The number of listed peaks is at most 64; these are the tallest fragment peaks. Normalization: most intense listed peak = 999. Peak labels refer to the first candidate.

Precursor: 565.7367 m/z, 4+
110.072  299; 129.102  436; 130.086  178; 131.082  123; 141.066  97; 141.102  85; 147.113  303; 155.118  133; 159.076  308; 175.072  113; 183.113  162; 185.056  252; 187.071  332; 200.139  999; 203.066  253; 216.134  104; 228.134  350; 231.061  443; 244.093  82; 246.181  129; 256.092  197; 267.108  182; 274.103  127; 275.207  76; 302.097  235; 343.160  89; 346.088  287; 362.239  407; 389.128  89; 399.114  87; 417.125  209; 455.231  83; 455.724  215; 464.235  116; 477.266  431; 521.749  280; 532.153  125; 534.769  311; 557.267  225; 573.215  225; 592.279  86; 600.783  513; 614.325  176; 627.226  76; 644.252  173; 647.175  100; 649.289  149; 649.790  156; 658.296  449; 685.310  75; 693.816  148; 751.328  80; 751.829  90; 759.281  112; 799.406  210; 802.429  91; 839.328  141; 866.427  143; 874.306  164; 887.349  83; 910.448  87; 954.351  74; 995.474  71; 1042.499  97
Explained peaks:
immonium H 110.072
y1-H2O 129.102
y1-NH3 130.086
int(SA-CO) 131.082
int(SA-H2O) 141.066
y1 147.113
int(SA) 159.076
int(DS-CO) 175.072
int(DS-H2O) 185.056
int(DA) 187.071
a2 200.139
int(DS) 203.066
int(SK) 216.134
b2 228.134
int(DD) 231.061
int(DQ) 244.093
int(ADS-H2O) 256.092
int(ADS) 274.103
y2 275.207
int(DDA) 302.097
b3 343.160
int(DDD) 346.088
y3 362.239
int(DADS) 389.128
int(DDDA) 417.125
y8-H2O++ 455.231
y8-NH3++ 455.724
y8++ 464.235
y4 477.266
y9++ 521.749
y10++ 557.267
b5 573.215
y11++ 600.783
y5 614.325
b6-NH3 627.226
b6 644.252
y12-H2O++ 649.289
y12-NH3++ 649.790
y12++ 658.296
y13++ 693.816
y14++ 751.328
y14++ isotope 751.829
b7 759.281
y7 799.406
b8 874.306
y9 1042.499
Possible peptides: {"NIDDDADDADSADQGQHN(deam)SKK": 0.98}
Formula: C87H134N28O43
Monoisotopic mass: 2258.9160 Da
Cleavages seen: 17 of 20
Measured neutral mass: 2258.918 Da

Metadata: The analysed material came from Drosophila melanogaster. The proteins were cleaved with trypsin. Instrument: Q Exactive; fragmentation: HCD.